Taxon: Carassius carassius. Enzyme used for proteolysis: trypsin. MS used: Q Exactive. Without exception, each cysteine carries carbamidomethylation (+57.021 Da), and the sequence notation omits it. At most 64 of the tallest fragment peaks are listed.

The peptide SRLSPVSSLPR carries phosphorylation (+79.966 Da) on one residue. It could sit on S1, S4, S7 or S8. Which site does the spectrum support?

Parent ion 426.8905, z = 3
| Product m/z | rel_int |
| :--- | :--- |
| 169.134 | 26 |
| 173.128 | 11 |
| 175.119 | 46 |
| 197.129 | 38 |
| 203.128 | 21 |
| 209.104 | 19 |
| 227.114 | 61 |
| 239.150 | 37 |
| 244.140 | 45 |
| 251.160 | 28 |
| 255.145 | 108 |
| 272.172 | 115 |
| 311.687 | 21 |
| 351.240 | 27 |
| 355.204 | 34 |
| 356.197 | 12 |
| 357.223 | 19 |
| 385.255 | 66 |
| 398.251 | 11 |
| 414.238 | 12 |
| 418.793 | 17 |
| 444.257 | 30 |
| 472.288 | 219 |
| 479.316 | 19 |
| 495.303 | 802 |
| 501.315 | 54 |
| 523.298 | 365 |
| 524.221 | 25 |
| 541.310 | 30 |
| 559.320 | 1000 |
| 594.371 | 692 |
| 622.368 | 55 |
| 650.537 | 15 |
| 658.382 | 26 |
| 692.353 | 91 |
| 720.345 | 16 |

Compatible with b2 at 244.140 and b3 at 357.223: S4. Not compatible: S1. The modification must be on S4, not on S7, to fit b4 at 524.221, y5 at 559.320 and y6 at 658.382. It is S4, and not S8, that fits y4 at 472.288, y5 at 559.320 and y6 at 658.382. Result: site S4, SRLS(+79.97)PVSSLPR.

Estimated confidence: 99%
Peak labels:
* 169.134 = int. PV-28
* 175.119 = y1
* 197.129 = int. PV
* 227.114 = b2-17
* 244.140 = b2
* 255.145 = y2-17
* 272.172 = y2
* 311.687 = b6-98(2+)
* 355.204 = b7-98(2+)
* 357.223 = b3
* 385.255 = y3
* 472.288 = y4
* 523.298 = b5-98
* 524.221 = b4
* 541.310 = y5-18
* 559.320 = y5
* 622.368 = b6-98
* 658.382 = y6
* 692.353 = a6
* 720.345 = b6